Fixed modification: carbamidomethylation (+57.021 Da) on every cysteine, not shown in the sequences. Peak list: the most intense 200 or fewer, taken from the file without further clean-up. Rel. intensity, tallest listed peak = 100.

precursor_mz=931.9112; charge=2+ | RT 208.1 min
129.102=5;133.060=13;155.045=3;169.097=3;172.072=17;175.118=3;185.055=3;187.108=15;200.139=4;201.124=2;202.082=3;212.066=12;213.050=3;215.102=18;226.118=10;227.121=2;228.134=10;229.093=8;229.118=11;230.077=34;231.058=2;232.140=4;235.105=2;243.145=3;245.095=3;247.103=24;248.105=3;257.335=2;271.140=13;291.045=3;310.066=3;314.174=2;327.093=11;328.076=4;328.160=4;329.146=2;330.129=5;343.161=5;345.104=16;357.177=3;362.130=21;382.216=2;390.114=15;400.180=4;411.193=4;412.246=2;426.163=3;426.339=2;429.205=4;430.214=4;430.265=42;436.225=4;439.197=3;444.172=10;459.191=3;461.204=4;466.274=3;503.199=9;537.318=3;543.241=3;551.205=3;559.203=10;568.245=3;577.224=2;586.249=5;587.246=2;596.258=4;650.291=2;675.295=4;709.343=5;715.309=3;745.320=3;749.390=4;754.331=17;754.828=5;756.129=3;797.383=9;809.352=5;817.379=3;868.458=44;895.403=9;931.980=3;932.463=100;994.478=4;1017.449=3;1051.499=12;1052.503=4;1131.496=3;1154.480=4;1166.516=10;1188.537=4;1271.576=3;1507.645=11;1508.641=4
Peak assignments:
- y1, 133.060
- y2, 247.103
- y3, 362.130
- y4, 461.204
- y6, 675.295
- b2, 172.072
- b3, 271.140
- b4, 400.180
- b6, 586.249
- b11, 1188.537
- y2-H2O, 229.093
- y2-NH3, 230.077
- y3-NH3, 345.104
- y4-NH3, 444.172
- y5-NH3, 559.203
- b2-NH3, 155.045
- b5-H2O, 439.197
- b6-H2O, 568.245
- b7-H2O, 715.309
- a3, 243.145
- internal-NNV, 328.160
- internal-VDN, 329.146
- internal-DVD, 330.129
- internal-NVE, 343.161
- y2 13C, 248.105
Shortlist:
#1 GNVEGEFQNNVVDVDNN, probability 99%
Mods: none; Precursor error: -0.0 ppm; Share of listed intensity explained: 30%; Bonds covered: 9 of 16; Protein: SCP domain-containing protein (TRIADDRAFT_63799, B3RTD2); Order not shown by the fragments: G1-N2, G5-E6, F7-V11, V12-D13

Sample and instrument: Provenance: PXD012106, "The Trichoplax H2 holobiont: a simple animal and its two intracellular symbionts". Species of origin: Trichoplax sp. H2. Peptides were produced with trypsin as the protease. Fragment spectra were generated by HCD and measured on Q Exactive.